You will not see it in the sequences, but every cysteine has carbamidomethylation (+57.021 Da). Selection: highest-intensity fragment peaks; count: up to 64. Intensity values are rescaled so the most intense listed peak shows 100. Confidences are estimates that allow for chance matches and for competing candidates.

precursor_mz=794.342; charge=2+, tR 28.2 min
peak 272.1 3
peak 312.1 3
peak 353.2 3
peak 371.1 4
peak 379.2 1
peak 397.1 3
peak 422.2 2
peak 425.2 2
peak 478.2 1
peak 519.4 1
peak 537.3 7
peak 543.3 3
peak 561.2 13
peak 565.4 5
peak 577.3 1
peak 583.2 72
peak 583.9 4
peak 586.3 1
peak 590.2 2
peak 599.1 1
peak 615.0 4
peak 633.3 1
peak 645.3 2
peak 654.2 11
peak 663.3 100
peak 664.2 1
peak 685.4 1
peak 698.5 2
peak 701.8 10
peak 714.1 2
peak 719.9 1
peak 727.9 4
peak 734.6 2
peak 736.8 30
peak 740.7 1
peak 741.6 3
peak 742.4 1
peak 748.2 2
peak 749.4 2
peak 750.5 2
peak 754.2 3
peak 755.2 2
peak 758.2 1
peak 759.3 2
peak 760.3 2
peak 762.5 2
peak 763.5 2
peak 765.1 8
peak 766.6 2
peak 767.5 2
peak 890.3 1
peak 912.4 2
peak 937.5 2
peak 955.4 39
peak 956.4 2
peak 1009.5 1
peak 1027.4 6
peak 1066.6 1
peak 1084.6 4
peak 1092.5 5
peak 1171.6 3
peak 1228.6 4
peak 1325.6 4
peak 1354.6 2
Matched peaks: 561.2: y5, 615.0: y11++, 654.2: y12-H2O++, 663.3: y12++, 698.5: y6, 727.9: y13-H2O++, 736.8: y13++, 937.5: y8-H2O, 955.4: y8, 956.4: y8 M+1, 1027.4: b9, 1084.6: y9, 1171.6: y10, 1228.6: y11, 1325.6: y12, 1354.6: b12
Proposed sequence: DFPGSEPCHPTESK
ID confidence: very high, 99%
Alternative assignments: none
Modified residues: only the fixed ones
Monoisotopic mass: 1586.6671 Da
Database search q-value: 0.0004
Protein match: Septin-4 (Septin4, A0A096MJN4)

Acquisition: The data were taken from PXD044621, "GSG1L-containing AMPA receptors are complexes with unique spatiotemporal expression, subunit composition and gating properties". Species: Rattus norvegicus. Affinity purification from solubilized rat brain membranes; SDS-PAGE, silver stain, lanes cut in two, in-gel trypsin digestion; nano-LC C18 reversed phase, Orbitrap Elite, positive ESI, CID top-10 data-dependent acquisition. Sample conditions: material: brain membranes; extract: affinity purified protein complexes, in-gel tryptic digest. Enzyme: trypsin. What were the spectra measured on? LTQ Orbitrap Elite. Fragment masses are of low resolution, good to about 0.5 m/z.